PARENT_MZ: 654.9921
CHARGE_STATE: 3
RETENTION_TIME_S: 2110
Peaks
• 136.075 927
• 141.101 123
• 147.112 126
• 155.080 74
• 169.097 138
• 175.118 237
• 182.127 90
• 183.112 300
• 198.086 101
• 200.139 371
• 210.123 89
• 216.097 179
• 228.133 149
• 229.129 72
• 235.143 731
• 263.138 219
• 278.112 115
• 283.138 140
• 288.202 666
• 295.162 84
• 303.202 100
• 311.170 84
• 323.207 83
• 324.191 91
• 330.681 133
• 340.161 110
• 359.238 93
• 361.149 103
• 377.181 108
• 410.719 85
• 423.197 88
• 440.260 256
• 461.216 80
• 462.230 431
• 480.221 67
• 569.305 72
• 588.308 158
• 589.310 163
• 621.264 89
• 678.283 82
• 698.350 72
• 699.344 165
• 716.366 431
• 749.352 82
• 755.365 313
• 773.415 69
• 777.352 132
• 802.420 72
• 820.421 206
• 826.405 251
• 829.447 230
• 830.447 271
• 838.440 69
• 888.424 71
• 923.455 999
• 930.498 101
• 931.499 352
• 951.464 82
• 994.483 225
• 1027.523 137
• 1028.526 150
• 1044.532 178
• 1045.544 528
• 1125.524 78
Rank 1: QVLGPGQGTMAPAGEEHGVK, probability 0.99
Modifications: none
Error: -4.3 ppm
Matched intensity: 35%
Bonds covered: 11 of 19
Order not shown by the fragments: Q1-V2, L3-T9, G18-V19
Annotation: 923.455 -> y9, 462.230 -> y9++, 200.139 -> a2, 755.365 -> y7, 440.260 -> y4, 826.405 -> y8, 994.483 -> y10, 820.421 -> b9-H2O, 228.133 -> b2, 283.138 -> int(PGQ), 147.112 -> y1, 340.161 -> int(GPGQ), 303.202 -> y3, 324.191 -> b3-NH3, 621.264 -> int(PAGEEH), 210.123 -> b2-H2O, 423.197 -> int(EHGV), 323.207 -> b3-H2O, 951.464 -> b10-H2O, 1125.524 -> y11, 698.350 -> y6, 569.305 -> y5, 838.440 -> b9
Likely interfering peptide: VYNTIQQGDLR, 2+, precursor 653.84. Ions: 175.118 -> y1, 263.138 -> b2, 288.202 -> y2, 377.181 -> b3, 588.308 -> y5, 716.366 -> y6, 829.447 -> y7, 930.498 -> y8

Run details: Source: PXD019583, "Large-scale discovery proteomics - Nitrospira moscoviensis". Sample origin: Nitrospira moscoviensis. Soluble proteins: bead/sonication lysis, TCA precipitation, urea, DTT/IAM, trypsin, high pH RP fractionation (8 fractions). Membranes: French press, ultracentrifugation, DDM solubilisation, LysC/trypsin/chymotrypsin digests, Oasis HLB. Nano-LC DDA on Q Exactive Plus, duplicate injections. Experimental condition: run type: fraction series; strain: M-1; genome: NZ_CP011801.1; material: cells; medium: NOB mineral salts medium with nitrite; setting: membrane bioreactor, steady state; extract: soluble protein fraction, high pH reversed-phase fractionated; fraction: high pH fraction 3. The digesting enzyme was trypsin.